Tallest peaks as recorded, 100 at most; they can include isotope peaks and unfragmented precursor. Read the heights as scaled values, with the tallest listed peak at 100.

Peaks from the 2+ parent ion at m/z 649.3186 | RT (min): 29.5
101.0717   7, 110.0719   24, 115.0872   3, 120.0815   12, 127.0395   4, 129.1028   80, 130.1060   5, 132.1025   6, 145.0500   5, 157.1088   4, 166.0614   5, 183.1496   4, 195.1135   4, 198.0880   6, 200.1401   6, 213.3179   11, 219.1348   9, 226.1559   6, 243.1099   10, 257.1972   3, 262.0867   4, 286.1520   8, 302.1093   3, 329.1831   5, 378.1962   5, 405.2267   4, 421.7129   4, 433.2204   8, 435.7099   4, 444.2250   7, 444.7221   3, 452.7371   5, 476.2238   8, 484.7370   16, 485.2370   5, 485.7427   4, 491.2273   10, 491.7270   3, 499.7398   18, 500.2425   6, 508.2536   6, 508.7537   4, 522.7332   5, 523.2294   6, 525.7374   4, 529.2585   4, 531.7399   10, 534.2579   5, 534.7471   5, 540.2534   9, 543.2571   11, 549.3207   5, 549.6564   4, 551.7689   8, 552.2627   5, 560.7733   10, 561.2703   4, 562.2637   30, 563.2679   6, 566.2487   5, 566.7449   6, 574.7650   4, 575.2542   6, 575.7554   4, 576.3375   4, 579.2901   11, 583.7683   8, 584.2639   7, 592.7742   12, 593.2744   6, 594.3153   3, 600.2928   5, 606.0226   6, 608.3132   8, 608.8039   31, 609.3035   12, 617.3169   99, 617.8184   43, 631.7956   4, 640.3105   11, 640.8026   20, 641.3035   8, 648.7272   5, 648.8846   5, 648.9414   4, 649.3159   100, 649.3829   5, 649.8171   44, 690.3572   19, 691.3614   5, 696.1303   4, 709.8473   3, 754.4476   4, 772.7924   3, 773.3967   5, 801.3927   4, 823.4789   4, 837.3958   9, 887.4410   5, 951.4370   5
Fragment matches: 649.3159 -> parent++ | 617.3169 -> parent-CH4SO++ | 649.8171 -> parent++ isotope | 617.8184 -> parent-CH4SO++ isotope | 562.2637 -> b_4 | 640.8026 -> parent-NH3++ | 690.3572 -> b_5 | 120.0815 -> Imm-F | 640.3105 -> parent-H2O++ | 531.7399 -> b_8-NH3++ | 837.3958 -> b_6 | 540.2534 -> b_8++ | 219.1348 -> y_2 | 476.2238 -> b_7++ | 583.7683 -> b_9++ | 433.2204 -> b_3 | 641.3035 -> parent-NH3++ isotope | 286.1520 -> b_2 | 101.0717 -> Imm-Q | 575.2542 -> b_9-NH3++ | 563.2679 -> b_4 isotope | 132.1025 -> y_1 | 887.4410 -> b_7-CH4SO | 951.4370 -> b_7 | 329.1831 -> y_3-H2O | 534.2579 -> EFEK internal | 773.3967 -> b_6-CH4SO | 691.3614 -> b_5 isotope | 575.7554 -> b_9-NH3++ isotope | 405.2267 -> a_3 | 574.7650 -> b_9-H2O++
Best match: REFEKM[Oxidation]NQSL (prob. 0.99)
Theoretical neutral mass: 1296.6132 Da
Matched intensity: 50%
Bond coverage: 8 of 9
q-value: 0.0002
Source protein: DNA mismatch repair protein Msh6 (MSH6, P52701)
Location: 1321-1330
Stretches of unproven order: R1-E2

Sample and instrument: Taxonomy: Homo sapiens. Recorded for this sample: strain: HAP1; material: cultured cells; extract: HLA class I immunopeptides (W6/32 immunoprecipitation). No protease step here; the peptides were measured undigested. Fragment spectra were generated by HCD and measured on Q Exactive HF.